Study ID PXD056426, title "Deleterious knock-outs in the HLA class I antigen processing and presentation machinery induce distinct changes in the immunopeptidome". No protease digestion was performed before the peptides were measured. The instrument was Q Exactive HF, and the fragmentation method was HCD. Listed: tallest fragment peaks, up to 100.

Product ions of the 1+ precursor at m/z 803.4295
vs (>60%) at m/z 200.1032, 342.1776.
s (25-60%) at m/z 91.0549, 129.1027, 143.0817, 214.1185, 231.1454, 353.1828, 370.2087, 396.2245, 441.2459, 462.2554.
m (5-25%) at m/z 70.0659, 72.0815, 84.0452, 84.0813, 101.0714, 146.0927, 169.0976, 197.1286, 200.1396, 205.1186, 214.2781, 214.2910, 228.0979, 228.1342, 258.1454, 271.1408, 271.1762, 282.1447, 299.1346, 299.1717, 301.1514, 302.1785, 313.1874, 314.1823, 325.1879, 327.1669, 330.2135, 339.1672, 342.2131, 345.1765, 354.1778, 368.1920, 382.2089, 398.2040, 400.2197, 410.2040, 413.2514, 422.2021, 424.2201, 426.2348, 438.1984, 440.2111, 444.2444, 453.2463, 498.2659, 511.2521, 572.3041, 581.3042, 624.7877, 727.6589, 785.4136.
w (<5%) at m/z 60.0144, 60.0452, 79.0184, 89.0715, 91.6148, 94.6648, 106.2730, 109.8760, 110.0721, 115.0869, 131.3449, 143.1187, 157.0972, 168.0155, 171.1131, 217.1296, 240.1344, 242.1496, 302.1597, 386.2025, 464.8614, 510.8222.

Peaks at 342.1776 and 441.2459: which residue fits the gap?
Between the peaks lies a gap of 99.0683, matching valine (V), for which the residue mass is 99.0684.

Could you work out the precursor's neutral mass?
Evaluating 1 × (m/z − 1.00728) gives 802.422 Da.

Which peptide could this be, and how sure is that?
AAAQVGTSV
How sure: 0.98
Runners-up: none in contention

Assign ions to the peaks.
y2 205.1186, y5 462.2554, b2 143.0817, b3 214.1185, b4 342.1776, b5 441.2459, b6 498.2659, y4-H2O 345.1765, y5-H2O 444.2444, y6-H2O 572.3041, b5-NH3 424.2201, b7-H2O 581.3042, a2 115.0869, a4 314.1823, a5 413.2514, p-H2O 785.4136, internal VGT-H2O 240.1344, internal VGT 258.1454, internal AAQ 271.1408, internal AQV 299.1717, internal AAQV 370.2087, internal QVGT 386.2025, immonium S 60.0452, immonium V 72.0815, immonium Q-NH3 84.0452, immonium Q 101.0714

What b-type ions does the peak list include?
b2, b3, b4, b5 and b6.

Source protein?
Host cell factor 1 (HCFC1, P51610), residues 613 to 621.